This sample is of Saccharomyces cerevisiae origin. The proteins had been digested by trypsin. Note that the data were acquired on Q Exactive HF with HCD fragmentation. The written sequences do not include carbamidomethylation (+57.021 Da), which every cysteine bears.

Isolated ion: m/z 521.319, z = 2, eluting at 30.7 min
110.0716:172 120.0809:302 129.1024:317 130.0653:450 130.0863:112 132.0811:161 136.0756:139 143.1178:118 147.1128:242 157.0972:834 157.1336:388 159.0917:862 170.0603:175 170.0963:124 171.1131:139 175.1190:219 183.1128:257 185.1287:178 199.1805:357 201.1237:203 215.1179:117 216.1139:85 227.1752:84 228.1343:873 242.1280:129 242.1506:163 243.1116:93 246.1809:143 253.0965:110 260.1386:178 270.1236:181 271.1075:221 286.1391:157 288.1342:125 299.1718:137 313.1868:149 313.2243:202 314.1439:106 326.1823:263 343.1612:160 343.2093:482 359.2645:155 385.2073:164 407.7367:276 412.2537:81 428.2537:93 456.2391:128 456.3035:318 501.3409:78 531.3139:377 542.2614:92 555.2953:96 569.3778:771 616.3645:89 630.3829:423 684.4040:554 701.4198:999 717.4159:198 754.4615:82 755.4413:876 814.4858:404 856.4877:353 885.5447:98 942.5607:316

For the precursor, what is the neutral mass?
1040.623 Da, calculated as (m/z − 1.00728) × 2.

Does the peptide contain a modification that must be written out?
No.

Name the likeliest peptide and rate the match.
1. VGAIAVGDLVK - 99%

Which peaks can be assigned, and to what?
a(2) 129.1024 | y(1)-NH3 130.0863 | y(1) 147.1128 | b(2) 157.0972 | b(3) 228.1343 | int(GAI) 242.1506 | y(2) 246.1809 | int(GDL) 286.1391 | int(GAIA) 313.1868 | int(AVGD) 343.1612 | y(3) 359.2645 | int(VGDL) 385.2073 | b(5) 412.2537 | y(5) 531.3139 | y(6) 630.3829 | y(7) 701.4198 | y(9) 885.5447 | y(10) 942.5607

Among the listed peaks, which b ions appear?
b2, b3 and b5.

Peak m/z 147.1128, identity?
mz=147.1128; ion=y(1); description=the last residue (K), charge 1+

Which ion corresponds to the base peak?
m/z 701.4198 corresponds to y(7), i.e. the last 7 residues (AVGDLVK), charge 1+.